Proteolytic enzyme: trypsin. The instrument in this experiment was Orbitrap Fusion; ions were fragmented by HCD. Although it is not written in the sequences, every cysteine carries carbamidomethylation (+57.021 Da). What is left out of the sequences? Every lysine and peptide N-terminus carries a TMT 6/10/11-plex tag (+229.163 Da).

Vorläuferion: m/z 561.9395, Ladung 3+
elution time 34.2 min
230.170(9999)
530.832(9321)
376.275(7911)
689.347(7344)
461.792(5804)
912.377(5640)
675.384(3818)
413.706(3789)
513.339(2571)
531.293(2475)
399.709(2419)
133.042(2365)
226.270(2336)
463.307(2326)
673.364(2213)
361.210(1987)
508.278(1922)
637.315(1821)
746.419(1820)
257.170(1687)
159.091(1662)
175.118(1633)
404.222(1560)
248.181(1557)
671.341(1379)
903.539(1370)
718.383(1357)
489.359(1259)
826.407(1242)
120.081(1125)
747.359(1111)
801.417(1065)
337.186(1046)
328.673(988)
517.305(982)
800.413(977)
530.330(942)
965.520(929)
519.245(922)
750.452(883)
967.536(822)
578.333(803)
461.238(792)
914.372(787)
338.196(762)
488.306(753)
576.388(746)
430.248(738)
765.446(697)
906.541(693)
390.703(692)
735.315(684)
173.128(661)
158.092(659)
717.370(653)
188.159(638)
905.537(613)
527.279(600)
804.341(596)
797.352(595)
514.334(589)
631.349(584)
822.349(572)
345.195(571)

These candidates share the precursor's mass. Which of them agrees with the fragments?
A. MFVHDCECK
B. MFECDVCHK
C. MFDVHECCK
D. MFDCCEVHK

B, namely MFECDVCHK.

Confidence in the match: 0.99
Fragment ions: 230.170 [intact tag] | 376.275 [y1] | 912.377 [b5] | 513.339 [y2] | 133.042 [C(cam) immonium] | 673.364 [y3] | 361.210 [b1] | 508.278 [b2] | 637.315 [b3] | 257.170 [y2 2+] | 120.081 [F immonium] | 337.186 [y3 2+] | 328.673 [y3-NH3 2+] | 797.352 [b4]